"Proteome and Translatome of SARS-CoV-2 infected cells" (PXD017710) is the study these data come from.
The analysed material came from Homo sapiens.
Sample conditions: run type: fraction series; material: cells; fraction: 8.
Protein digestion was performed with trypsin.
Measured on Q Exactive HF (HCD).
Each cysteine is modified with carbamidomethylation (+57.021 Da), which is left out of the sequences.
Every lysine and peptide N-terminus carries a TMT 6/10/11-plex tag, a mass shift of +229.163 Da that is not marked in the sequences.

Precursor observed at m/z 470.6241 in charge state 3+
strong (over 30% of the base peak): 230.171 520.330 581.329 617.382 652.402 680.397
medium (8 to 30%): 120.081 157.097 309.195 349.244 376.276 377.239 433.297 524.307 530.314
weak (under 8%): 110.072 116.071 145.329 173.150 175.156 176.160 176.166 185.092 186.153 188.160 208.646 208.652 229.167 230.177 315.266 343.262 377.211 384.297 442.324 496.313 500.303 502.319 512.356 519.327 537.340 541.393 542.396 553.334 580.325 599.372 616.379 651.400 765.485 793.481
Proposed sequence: FFGVIPSGK [almost certain]
Modifications: only the fixed ones | Molecular formula: C63[13C]8H110N12[15N]2O15 | Calculated mass: 1408.8484 Da | Explained intensity: 88% | Bonds covered: 8 of 8 | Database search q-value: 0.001 | Taxon: Homo sapiens
Fragment assignments: imm. F at 120.08; int. GV at 157.10; int. PS at 185.09; intact tag at 230.17; y4++ at 309.20; a1 at 349.24; y1 at 376.28; b1 at 377.24; y2 at 433.30; a2 at 496.31; y3-H2O at 502.32; y3 at 520.33; b2 at 524.31; a3 at 553.33; b3 at 581.33; y4-H2O at 599.37; y4 at 617.38; a4 at 652.40; b4 at 680.40; a5 at 765.49; b5 at 793.48